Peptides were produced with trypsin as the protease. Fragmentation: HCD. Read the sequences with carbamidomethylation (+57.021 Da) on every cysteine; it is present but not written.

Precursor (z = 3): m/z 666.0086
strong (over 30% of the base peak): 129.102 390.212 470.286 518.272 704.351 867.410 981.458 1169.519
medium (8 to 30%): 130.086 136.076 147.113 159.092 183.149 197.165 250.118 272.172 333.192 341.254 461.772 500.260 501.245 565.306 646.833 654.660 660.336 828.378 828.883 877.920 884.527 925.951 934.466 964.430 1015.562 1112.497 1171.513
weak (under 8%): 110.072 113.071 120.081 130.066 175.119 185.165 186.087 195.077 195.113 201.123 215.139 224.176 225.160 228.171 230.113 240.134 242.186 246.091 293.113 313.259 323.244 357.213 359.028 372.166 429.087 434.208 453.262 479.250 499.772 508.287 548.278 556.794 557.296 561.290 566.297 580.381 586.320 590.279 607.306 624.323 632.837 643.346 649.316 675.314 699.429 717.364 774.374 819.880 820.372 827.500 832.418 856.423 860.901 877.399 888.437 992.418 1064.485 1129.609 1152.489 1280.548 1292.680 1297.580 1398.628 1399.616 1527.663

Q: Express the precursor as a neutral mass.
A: M = (m/z − 1.00728) × 3 = 1995.004 Da.

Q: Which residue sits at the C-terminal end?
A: Lysine, K.

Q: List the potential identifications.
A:
1. KIVKETQGMNYWQGWK - high, 99%

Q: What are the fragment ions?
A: y1-H2O 129.102; y1-NH3 130.086; Imm-Y 136.076; y1 147.113; Imm-W 159.092; internal QG 186.087; b2-H2O 224.176; b2-NH3 225.160; internal VK 228.171; internal TQ 230.113; b2 242.186; internal MN 246.091; a3 313.259; b3-H2O 323.244; y2 333.192; b3 341.254; internal VKE 357.213; internal WQG 372.166; y3 390.212; y6²⁺ 434.208; b9-NH3²⁺ 499.772; y4-H2O 500.260; y4-NH3 501.245; b9²⁺ 508.287; y4 518.272; b10-NH3²⁺ 556.794; b10-NH3²⁺ isotope 557.296; b10²⁺ 565.306; b5-H2O 580.381; b11²⁺ 646.833; precursor-NH3³⁺ 660.336; y5 704.351; y13-NH3²⁺ 819.880; b7 827.500; b14²⁺ 832.418; y6 867.410; y14²⁺ 877.920; b8 884.527; y15-NH3²⁺ 925.951; y15²⁺ 934.466; y7-NH3 964.430; y7 981.458; b9 1015.562; y8 1112.497; b10 1129.609; y9-NH3 1152.489; y9 1169.519; y10-NH3 1280.548; y10 1297.580; y11 1398.628; y12 1527.663

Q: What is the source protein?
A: Lysozyme-like protein 1 (LYZL1, Q6UWQ5), residues 115 to 130; number of other genes with the same peptide: 1.

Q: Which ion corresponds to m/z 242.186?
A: The identity of the m/z 242.186 peak is b2: the first 2 residues (KI), charge 1+.

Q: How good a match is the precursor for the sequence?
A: m/z (calc) = 666.0085; error = +0.2 ppm.

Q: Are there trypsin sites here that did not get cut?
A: Missed sites: 2, after K1 and K4.